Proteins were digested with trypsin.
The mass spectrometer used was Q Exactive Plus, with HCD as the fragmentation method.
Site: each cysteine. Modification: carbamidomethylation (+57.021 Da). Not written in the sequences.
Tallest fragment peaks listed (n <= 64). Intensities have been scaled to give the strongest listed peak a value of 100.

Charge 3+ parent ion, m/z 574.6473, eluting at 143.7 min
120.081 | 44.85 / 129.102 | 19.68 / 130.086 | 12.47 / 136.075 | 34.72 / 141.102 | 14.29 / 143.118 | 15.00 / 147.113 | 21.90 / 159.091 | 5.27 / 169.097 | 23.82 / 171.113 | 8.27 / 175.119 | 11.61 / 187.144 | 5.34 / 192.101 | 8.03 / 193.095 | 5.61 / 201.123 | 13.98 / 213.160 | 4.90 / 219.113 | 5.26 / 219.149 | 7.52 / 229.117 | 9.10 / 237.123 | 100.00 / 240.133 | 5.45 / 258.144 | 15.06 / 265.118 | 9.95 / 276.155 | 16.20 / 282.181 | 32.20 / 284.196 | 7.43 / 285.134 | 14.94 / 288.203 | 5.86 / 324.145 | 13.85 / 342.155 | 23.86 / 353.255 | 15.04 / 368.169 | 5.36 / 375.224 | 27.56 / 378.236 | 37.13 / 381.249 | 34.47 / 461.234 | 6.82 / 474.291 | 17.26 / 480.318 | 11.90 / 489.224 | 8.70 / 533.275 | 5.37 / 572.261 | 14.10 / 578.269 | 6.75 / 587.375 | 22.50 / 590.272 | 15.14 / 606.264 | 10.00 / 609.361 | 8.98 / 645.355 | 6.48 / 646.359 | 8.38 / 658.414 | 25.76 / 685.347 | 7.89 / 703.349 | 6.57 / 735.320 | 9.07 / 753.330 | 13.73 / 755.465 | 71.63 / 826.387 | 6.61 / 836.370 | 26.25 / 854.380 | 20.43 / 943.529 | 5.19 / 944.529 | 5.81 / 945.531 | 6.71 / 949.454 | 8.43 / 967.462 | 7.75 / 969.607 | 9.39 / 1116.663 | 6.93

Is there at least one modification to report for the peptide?
No, nothing to report.

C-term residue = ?
Lysine, i.e. K.

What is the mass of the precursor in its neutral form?
The expression (m/z − 1.00728) × 3 evaluates to 1720.920 Da.

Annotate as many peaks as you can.
237.123: a2 | 755.465: y7 | 120.081: imm F | 378.236: y7(2+) | 136.075: imm Y | 381.249: int(PALV) | 282.181: int(IPA) | 375.224: y3 | 836.370: b7-H2O | 658.414: y6 | 342.155: int(GFH) | 169.097: int(PA) | 587.375: y5 | 147.113: y1 | 854.380: b7 | 129.102: y1-H2O | 474.291: y4 | 276.155: y2 | 258.144: y2-H2O | 285.134: int(FH) | 141.102: int(PA-CO) | 201.123: int(VE-CO) | 753.330: b6 | 130.086: y1-NH3 | 480.318: int(PALVV) | 606.264: b5 | 265.118: b2 | 229.117: int(VE) | 735.320: b6-H2O | 609.361: int(PALVVE) | 489.224: int(GFHF) | 949.454: b8-H2O | 967.462: b8 | 284.196: int(ALV) | 1116.663: y10 | 578.269: a5 | 826.387: a7 | 368.169: b6-H2O(2+) | 213.160: int(LV)

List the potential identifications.
TYGFHFTIPALVVEK - 99%

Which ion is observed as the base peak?
The ion at m/z 237.123 is a2, corresponding to the first 2 residues (TY), charge 1+, minus CO.

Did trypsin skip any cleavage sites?
None present.